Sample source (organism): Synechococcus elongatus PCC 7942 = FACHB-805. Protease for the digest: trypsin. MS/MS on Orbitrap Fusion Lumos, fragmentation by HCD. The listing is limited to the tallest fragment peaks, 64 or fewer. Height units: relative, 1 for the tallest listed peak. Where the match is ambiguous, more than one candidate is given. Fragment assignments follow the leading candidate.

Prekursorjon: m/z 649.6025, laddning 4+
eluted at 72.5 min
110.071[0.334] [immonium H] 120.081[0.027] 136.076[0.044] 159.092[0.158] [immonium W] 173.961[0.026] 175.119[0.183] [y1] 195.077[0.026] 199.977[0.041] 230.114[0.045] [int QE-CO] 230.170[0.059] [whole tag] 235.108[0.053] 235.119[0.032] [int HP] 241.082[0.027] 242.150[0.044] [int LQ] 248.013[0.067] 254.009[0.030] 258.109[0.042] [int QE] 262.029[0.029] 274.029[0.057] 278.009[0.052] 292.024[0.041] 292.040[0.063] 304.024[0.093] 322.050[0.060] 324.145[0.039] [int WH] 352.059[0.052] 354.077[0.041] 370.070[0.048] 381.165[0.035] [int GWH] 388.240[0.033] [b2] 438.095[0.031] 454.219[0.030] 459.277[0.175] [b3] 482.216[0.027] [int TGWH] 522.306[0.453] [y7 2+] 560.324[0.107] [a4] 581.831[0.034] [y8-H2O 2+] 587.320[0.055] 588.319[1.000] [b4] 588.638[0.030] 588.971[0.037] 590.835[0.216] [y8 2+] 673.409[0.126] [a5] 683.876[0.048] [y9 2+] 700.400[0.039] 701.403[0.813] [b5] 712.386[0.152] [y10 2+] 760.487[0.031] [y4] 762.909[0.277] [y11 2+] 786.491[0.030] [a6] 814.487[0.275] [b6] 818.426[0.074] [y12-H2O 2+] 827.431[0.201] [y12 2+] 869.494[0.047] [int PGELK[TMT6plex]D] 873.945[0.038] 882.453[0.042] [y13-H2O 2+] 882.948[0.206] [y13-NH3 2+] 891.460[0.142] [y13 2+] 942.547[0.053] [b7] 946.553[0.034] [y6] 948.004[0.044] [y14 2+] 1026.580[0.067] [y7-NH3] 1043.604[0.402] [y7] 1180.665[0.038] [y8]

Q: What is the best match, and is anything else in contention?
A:
#1 [TMT6plex]-GTAELLQETGWHPGELK[TMT6plex]DR [99%]